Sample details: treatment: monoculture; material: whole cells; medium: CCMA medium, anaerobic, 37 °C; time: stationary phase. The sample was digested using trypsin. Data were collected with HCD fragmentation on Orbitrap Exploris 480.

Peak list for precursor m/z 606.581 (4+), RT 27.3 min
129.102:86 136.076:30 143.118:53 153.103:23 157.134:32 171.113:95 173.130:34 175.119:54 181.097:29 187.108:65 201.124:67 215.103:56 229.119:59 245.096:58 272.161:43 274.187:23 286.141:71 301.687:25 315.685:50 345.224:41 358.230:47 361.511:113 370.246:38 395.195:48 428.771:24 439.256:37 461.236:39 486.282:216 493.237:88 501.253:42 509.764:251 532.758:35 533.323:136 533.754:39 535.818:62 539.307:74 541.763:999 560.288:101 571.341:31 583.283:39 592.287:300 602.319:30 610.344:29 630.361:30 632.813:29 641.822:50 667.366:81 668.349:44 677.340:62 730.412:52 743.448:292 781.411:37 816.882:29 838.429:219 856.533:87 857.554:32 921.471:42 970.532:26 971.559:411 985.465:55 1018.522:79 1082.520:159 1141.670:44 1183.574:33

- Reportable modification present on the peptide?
  Yes, it carries oxidation on M15.

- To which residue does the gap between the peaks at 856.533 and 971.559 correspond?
  A difference of 115.026 is observed; it matches aspartate (D), residue mass 115.027.

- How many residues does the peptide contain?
  A total of 24 residues.

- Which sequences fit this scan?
  AGIKYPLIDVAVTPM(+15.99)GNGAGHAVR
Conf.: 0.99

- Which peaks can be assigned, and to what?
  136.076 = imm Y | 143.118 = GI-CO internal | 171.113 = GI internal | 173.130 = VT-CO internal | 175.119 = y1 | 187.108 = DV-CO internal | 201.124 = VT internal | 215.103 = DV internal | 229.119 = ID internal | 245.096 = PM(+15.99) internal | 272.161 = AVT internal | 274.187 = y2 | 286.141 = DVA internal | 315.685 = b6++ | 345.224 = y3 | 361.511 = y11+++ | 370.246 = b4 | 395.195 = y12+++ | 428.771 = b8++ | 439.256 = PLID internal | 461.236 = y10-CH4SO++ | 486.282 = b9++ | 493.237 = y10++ | 509.764 = y11-CH4SO++ | 535.818 = b10++ | 539.307 = y5 | 541.763 = y11++ | 560.288 = y12-CH4SO++ | 571.341 = b11++ | 583.283 = y12-H2O++ | 592.287 = y12++ | 602.319 = precursor-NH3++++ | 610.344 = y6 | 630.361 = b6 | 632.813 = y13-H2O++ | 641.822 = y13++ | 667.366 = y7 | 677.340 = y14++ | 743.448 = b7 | 781.411 = y8 | 838.429 = y9 | 856.533 = b8 | 921.471 = y10-CH4SO | 971.559 = b9 | 985.465 = y10 | 1018.522 = y20-H2O++ | 1082.520 = y11 | 1141.670 = b11 | 1183.574 = y12

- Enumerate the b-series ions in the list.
  b4, b6, b7, b8, b9, b10 and b11.

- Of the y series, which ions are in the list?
  y1, y2, y3, y5, y6, y7, y8, y9, y10, y11, y12, y13 and y14.